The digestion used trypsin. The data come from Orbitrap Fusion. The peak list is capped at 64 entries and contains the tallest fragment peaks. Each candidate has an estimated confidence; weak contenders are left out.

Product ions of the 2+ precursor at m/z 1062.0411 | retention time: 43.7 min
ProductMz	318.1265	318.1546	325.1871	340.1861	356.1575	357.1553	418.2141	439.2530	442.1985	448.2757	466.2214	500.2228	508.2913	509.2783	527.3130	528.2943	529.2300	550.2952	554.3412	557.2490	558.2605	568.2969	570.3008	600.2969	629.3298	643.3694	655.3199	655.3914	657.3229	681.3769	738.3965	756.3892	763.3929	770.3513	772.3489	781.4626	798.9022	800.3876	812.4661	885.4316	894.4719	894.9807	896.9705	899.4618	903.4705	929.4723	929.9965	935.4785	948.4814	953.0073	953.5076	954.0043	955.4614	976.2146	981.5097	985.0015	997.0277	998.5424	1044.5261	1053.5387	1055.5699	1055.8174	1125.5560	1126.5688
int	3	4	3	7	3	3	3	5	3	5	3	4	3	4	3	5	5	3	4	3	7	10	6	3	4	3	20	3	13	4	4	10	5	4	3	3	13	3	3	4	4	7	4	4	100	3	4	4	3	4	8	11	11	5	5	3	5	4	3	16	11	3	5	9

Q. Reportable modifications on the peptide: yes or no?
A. No.

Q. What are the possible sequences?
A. MSVPLEVELGLGKDWLEAH
Conf.: 0.99

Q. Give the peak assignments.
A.
| m/z | ion |
|---|---|
| 903.47 | y(16)^2+ |
| 655.32 | y(5) |
| 1053.54 | precursor-NH3^2+ |
| 657.32 | b(6) |
| 955.46 | y(8) |
| 954.00 | y(17)^2+ iso2 |
| 568.30 | internal PLEVE |
| 756.39 | b(7) |
| 953.51 | y(17)^2+ iso1 |
| 340.19 | internal PLE |
| 894.98 | y(16)-H2O^2+ iso1 |
| 439.25 | internal VPLE |
| 528.29 | b(5) |
| 1125.56 | y(10) |
| 953.01 | y(17)^2+ |
| 681.38 | internal PLEVEL |
| 770.35 | y(6) |
| 885.43 | b(8) |
| 894.47 | y(16)-H2O^2+ |
| 738.40 | b(7)-H2O |
| 629.33 | a(6) |
| 998.54 | b(9) |
| 356.16 | y(3) |

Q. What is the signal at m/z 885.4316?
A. m/z 885.4316 corresponds to b(8), i.e. the first 8 residues (MSVPLEVE), charge 1+.

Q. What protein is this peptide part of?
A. DNA polymerase I (polA, A0A444VU66, Flavobacterium anhuiense), residues 926 to 944.

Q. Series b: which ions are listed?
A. b5, b6, b7, b8 and b9.